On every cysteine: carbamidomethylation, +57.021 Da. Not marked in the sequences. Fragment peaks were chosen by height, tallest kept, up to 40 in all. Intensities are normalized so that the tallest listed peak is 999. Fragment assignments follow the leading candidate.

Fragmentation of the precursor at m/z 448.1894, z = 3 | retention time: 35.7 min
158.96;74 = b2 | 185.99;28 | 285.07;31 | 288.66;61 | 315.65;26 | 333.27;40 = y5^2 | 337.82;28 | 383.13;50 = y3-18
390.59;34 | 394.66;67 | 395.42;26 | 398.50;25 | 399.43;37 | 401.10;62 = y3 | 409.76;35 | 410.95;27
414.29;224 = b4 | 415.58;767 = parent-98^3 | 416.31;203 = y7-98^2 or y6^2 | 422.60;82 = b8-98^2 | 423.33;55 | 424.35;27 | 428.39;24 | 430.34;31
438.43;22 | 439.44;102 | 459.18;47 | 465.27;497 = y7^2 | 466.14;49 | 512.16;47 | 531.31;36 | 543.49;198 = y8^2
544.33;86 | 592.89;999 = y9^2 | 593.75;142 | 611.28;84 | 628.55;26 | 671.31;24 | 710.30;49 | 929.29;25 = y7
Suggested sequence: SAVRPS[+79.9663]PS[+79.9663]PER
Confidence: 0.99
Elemental formula: C49H85N17O23P2
Theoretical neutral mass: 1341.5479 Da
Precursor mass error: -1.2 ppm
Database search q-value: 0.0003
Protein match: Serine/arginine repetitive matrix protein 2 (Srrm2, Q8BTI8)
Measured neutral mass: 1341.546 Da

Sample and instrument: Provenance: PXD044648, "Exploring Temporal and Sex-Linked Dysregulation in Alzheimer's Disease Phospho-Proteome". The sample was taken from Mus musculus. Recorded for this sample: material: hippocampus; time: 9 months of age; extract: TiO2-enriched phosphopeptides. Digest: trypsin. Precursors were fragmented using CID; instrument: LTQ Orbitrap Elite. Low-resolution MS/MS; allow 0.5 m/z on fragment masses.